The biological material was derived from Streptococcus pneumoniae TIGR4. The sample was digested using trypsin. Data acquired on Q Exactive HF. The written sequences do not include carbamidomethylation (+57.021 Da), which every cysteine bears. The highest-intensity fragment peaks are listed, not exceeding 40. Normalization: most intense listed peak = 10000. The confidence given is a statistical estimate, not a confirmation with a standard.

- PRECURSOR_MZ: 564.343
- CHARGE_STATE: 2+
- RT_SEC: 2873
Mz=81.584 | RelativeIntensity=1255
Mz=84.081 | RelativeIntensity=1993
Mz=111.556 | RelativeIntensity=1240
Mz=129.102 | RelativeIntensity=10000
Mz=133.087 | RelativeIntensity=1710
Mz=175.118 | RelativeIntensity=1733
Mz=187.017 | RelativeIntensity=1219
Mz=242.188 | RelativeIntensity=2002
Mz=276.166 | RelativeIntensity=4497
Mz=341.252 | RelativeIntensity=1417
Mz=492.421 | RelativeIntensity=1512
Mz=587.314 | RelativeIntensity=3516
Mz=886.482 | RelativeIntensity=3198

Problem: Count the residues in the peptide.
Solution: 10 amino acid residues.

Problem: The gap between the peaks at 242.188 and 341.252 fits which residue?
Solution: The spacing comes out at 99.064. That corresponds to valine (V), residue mass 99.068.

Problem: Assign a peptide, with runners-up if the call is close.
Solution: IKVTVPVDTR
How sure: 98%

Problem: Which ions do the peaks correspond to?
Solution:
- y2+, 276.166
- y5+, 587.314
- y8+, 886.482
- b2+, 242.188
- immonium K-NH3, 84.081
- y1+, 175.118
- b3+, 341.252

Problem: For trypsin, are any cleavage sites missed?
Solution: Yes, 1: after K2.

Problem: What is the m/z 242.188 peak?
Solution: At m/z 242.188 the ion is b2+, which denotes the first 2 residues (IK), charge 1+.

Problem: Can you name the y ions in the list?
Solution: y1, y2, y5 and y8.

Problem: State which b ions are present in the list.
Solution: b2 and b3.